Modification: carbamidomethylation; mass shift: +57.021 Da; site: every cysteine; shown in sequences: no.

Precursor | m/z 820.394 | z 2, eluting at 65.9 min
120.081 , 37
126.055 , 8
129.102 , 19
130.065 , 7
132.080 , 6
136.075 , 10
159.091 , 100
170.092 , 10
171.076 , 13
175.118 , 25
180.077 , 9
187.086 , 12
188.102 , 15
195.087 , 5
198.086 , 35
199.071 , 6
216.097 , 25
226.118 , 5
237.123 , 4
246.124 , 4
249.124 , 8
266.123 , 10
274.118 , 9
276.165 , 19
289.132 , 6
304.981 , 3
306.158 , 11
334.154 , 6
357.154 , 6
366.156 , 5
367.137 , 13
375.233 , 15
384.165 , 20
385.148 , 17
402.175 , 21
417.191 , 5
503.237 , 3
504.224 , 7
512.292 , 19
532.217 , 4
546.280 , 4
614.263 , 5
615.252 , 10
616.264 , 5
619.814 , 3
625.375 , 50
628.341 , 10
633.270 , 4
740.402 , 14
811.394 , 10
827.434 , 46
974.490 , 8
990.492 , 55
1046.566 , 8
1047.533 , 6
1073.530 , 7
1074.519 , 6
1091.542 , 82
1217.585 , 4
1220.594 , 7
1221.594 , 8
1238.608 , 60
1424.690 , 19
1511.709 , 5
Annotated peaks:
120.081 → imm(F)
136.075 → imm(Y)
159.091 → imm(W)
175.118 → y1
188.102 → a2
198.086 → b2-H2O
199.071 → b2-NH3
216.097 → b2
246.124 → internal-SW-CO
249.124 → internal-FT
274.118 → internal-SW
276.165 → y2
306.158 → internal-WF-CO
334.154 → internal-WF
375.233 → y3
384.165 → b3-H2O
385.148 → b3-NH3
402.175 → b3
512.292 → y4
532.217 → b4-NH3
546.280 → y9++
619.814 → y10++
625.375 → y5
633.270 → b5-NH3
740.402 → y6
811.394 → parent-H2O++
827.434 → y7
990.492 → y8
1073.530 → y9-H2O
1074.519 → y9-NH3
1091.542 → y9
1220.594 → y10-H2O
1221.594 → y10-NH3
1238.608 → y10
1424.690 → y11
1511.709 → y12
Best match: QSWFTYSDLHVTR
Confidence in the match: 0.99
PTMs: none | Elemental formula: C75H106N20O22 | Matched intensity: 79% | Bonds covered: 12 of 12 | Source protein: Ubiquitin carboxyl-terminal hydrolase 26 (Usp26, Q99MX1) | Location: 782-794 | Residues the ladder does not order: none

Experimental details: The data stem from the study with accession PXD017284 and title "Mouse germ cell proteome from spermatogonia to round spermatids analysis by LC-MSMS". The sample was obtained from Mus musculus. The sample: material: male germ cells; fraction: fraction 4. The digestion used trypsin. Instrument: Q Exactive HF; fragmentation: HCD.